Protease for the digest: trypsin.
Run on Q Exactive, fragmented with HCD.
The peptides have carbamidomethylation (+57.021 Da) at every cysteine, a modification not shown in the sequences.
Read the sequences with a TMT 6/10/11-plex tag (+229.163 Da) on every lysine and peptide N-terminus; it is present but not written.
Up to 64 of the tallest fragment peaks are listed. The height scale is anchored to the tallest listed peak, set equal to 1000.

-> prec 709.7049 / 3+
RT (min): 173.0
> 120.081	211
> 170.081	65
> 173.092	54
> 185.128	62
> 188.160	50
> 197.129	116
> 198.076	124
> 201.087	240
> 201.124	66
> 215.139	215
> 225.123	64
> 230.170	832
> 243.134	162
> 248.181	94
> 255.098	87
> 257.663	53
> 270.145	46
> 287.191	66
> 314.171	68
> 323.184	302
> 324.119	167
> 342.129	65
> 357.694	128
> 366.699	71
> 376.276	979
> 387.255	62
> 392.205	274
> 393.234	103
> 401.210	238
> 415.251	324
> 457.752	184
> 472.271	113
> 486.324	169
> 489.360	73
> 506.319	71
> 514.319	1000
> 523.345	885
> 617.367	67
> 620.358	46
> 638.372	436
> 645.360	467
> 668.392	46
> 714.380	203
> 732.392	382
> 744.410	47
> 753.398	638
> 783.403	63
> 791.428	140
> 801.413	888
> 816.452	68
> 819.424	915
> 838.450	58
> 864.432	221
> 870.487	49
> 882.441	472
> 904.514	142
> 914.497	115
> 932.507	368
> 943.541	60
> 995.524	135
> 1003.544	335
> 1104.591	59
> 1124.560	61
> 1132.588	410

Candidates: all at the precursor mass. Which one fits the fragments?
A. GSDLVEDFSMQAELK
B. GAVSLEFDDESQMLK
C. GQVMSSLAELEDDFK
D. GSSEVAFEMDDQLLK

C, GQVMSSLAELEDDFK. Matched b and y fragment ions: 3 for A, 3 for B, 16 for C and 3 for D.

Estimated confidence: almost certain, 99%
Peak annotations:
y1 +K 376.276
y2 +F 523.345
y3 +D 638.372
y4 +D 753.398
y5 +E 882.441
y6 +L 995.524
y7 +E 1124.560
b1 +G 287.191
b2 +Q 415.251
b3 +V 514.319
b4 +M 645.360
b5 +S 732.392
b6 +S 819.424
b7 +L 932.507
b8 +A 1003.544
b9 +E 1132.588
y2-NH3 506.319
y3-H2O 620.358
y5-H2O 864.432
b5-H2O 714.380
b6-H2O 801.413
b7-H2O 914.497
a2 387.255
a3 486.324
a4 617.367
a6 791.428
a7 904.514
a9 1104.591
AE-CO internal 173.092
LA internal 185.128
AE internal 201.087
SL internal 201.124
EL-CO internal 215.139
EL-H2O internal 225.123
EL internal 243.134
LAE internal 314.171
immonium F 120.081
tag ion 230.170